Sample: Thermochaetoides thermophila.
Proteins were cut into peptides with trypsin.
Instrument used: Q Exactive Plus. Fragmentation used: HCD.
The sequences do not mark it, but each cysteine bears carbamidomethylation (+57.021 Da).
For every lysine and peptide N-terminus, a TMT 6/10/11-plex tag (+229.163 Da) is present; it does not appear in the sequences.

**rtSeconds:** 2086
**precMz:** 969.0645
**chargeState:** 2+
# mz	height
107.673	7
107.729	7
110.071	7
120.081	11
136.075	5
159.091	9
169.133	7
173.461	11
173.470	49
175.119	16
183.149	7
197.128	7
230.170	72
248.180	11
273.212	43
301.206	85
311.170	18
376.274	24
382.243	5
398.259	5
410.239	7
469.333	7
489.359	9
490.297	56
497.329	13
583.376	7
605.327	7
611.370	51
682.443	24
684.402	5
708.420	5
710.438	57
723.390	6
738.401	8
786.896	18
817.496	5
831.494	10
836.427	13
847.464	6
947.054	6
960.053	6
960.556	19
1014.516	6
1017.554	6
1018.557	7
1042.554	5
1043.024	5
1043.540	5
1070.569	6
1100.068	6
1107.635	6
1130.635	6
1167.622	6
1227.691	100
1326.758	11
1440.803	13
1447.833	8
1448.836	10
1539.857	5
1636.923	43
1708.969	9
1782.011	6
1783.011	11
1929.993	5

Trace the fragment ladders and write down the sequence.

With m/z 969.0645 and charge 2+, the precursor has a neutral mass of 1936.114 Da.

y-ion series, C-terminus onward, starting at 19.018 (water plus a proton):
y1 175.119: +156.101 = R
y? 490.297: +315.178 = a gap that this step does not resolve
y? 605.327: +115.030 = D
y? 831.494: +226.167 = possibly L/I + L/I
y? 1017.554: +186.060 = a gap that could be W, or A + D, or E + G
y? 1130.635: +113.081 = L/I
y? 1227.691: +97.056 = P
y? 1326.758: +99.067 = V
y? 1440.803: +114.045 = N
y? 1539.857: +99.054 = V
y? 1636.923: +97.066 = P
Whole peptide (MH+) minus the last y ion: 300.20 = A with the terminal +229.16

b ions, from the N-terminus, starting at a proton (1.007):
b1 301.206: +300.199 = A with the terminal +229.16
b2 398.259: +97.053 = P
b3 497.329: +99.070 = V
b4 611.370: +114.041 = N
b5 710.438: +99.068 = V
b? 1447.833: +737.395 = a gap that this step does not resolve

From these steps alone: APVNVPL<186.060><226.167>D<315.178>R. L stands for leucine or isoleucine, which have the same mass.

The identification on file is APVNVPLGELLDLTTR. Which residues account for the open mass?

186.060: GE, 186.064 by calculation
226.167: LL, 226.168 by calculation
315.178: LTT, 315.179 by calculation
Whole peptide: calculated 1936.120 Da, measured 1936.114.

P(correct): 0.99
Ions assigned:
* 1227.691 = y11
* 301.206 = b1
* 230.170 = tag ion
* 710.438 = b5
* 490.297 = y4
* 611.370 = b4
* 1636.923 = y15
* 273.212 = a1
* 682.443 = a5
* 960.556 = p-17^2
* 311.170 = PVN internal
* 175.119 = y1
* 497.329 = b3
* 1440.803 = y13
* 1326.758 = y12
* 831.494 = y7
* 1448.836 = b12+i
* 1447.833 = b12
* 410.239 = PVNV internal
* 469.333 = a3
* 1018.557 = y9+i
* 605.327 = y5
* 169.133 = PV-28 internal
* 197.128 = PV internal
* 583.376 = a4
* 960.053 = p-18^2
* 1017.554 = y9
* 1130.635 = y10
* 1539.857 = y14
* 398.259 = b2